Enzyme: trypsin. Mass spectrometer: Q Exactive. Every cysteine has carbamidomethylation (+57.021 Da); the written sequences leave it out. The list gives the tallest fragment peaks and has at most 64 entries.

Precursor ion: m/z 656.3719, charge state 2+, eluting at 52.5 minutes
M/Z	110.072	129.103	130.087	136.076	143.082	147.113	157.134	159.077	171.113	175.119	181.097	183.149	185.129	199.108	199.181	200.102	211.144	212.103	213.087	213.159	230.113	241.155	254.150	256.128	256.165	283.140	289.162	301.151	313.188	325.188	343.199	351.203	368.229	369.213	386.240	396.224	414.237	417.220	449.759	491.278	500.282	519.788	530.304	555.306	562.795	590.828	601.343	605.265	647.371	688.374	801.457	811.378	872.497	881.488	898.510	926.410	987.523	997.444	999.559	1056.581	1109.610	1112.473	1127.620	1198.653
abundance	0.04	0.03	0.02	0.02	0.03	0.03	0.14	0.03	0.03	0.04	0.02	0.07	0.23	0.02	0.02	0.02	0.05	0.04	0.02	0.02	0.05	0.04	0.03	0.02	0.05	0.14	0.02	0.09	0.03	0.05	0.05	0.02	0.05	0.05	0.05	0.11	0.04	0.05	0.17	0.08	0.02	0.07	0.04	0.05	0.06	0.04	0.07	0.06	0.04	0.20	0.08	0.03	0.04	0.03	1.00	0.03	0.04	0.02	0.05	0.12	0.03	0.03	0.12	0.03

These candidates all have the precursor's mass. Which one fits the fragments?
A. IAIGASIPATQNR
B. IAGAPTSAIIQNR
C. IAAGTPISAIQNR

Answer: C
Matched fragment ions of the b and y series: 6 for A, 11 for B and 18 for C.

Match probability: 99%
Peaks accounted for: y1 +R at 175.12, y2 +N at 289.16, y3 +Q at 417.22, y4 +I at 530.30, y5 +A at 601.34, y6 +S at 688.37, y7 +I at 801.46, y8 +P at 898.51, y8++ at 449.76, y9 +T at 999.56, y9++ at 500.28, y10 +G at 1056.58, y11 +A at 1127.62, y12 +A at 1198.65, b2 +IA at 185.13, b3 +A at 256.17, b4 +G at 313.19, b5 +T at 414.24, y8-NH3 at 881.49, y9-H2O++ at 491.28, y10-H2O++ at 519.79, y11-H2O at 1109.61, y11-H2O++ at 555.31, y12-H2O++ at 590.83, b5-H2O at 396.22, a2 at 157.13, a5 at 386.24, precursor-H2O++ at 647.37, internal AA at 143.08, internal GT at 159.08, internal TP-CO at 171.11, internal TP-H2O at 181.10, internal PI-CO at 183.15, internal TP at 199.11, internal AAG at 200.10, internal PI at 211.14, internal AGT-H2O at 212.10, internal AGT at 230.11, internal GTP at 256.13, internal AAGT at 301.15, internal GTPI at 369.21